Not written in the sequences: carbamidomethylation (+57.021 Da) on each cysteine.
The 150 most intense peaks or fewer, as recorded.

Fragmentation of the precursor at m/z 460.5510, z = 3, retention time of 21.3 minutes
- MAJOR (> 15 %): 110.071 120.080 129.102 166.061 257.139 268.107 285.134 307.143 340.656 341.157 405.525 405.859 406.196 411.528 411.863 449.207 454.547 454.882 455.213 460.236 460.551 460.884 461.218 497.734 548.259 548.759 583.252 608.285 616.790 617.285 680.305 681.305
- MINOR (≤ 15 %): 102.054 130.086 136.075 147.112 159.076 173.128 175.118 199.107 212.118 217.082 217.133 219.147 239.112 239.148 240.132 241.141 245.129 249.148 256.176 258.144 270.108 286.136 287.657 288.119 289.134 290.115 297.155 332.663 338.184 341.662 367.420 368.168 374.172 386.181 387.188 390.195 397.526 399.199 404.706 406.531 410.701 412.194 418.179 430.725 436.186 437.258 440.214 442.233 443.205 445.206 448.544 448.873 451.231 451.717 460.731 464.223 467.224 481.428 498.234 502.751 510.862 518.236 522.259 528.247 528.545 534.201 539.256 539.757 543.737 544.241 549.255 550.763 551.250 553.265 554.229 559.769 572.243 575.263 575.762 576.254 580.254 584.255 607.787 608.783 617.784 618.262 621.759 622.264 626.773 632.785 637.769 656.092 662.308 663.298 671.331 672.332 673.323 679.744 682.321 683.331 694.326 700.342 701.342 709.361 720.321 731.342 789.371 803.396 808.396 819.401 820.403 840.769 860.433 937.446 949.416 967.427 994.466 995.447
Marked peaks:
147.112,y1
307.143,y2
436.186,y3
583.252,y4
680.305,y5
340.656,y5^2+
808.396,y6
404.706,y6^2+
937.446,y7
994.466,y8
497.734,y8^2+
548.259,y9^2+
616.790,y10^2+
411.528,y10^3+
285.134,b2
386.181,b3
443.205,b4
572.243,b5
700.342,b6
399.199,b7^2+
129.102,y1-H2O
130.086,y1-NH3
289.134,y2-H2O
290.115,y2-NH3
418.179,y3-H2O
539.256,y9-H2O^2+
607.787,y10-H2O^2+
368.168,b3-H2O
554.229,b5-H2O
390.195,b7-H2O^2+
464.223,b8-NH3^2+
528.247,b9-H2O^2+
257.139,a2
454.547,prec-H2O^3+
460.551,prec^3+
159.076,internal TG
217.133,internal PF-CO
239.112,internal HT
240.132,internal EK-H2O
245.129,internal PF
258.144,internal EK
270.108,internal TGE-H2O
288.119,internal TGE
374.172,internal PFE
534.201,internal PFEC
102.054,E immonium
110.071,H immonium
120.080,F immonium
286.136,b2 iso1
341.157,y5^2+ iso1
387.188,b3 iso1
411.863,y10^3+ iso1
412.194,y10^3+ iso2
454.882,prec-H2O^3+ iso1
455.213,prec-H2O^3+ iso2
460.884,prec^3+ iso1
461.218,prec^3+ iso2
498.234,y8^2+ iso1
539.757,y9-H2O^2+ iso1
548.759,y9^2+ iso1
584.255,y4 iso1
608.285,y10-H2O^2+ iso1
608.783,y10-H2O^2+ iso2
681.305,y5 iso1
701.342,b6 iso1
Top candidate: FHTGEKPFECK
Estimated confidence: 99%
Monoisotopic mass: 1378.6340 Da
Precursor error: -2.0 ppm
Matched intensity: 71%
Cleavages seen: 10 of 10
Residues whose order the peaks leave open: none

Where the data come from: Experimental condition: run type: standard. Peptides were fragmented with HCD. Source: synthetic peptides.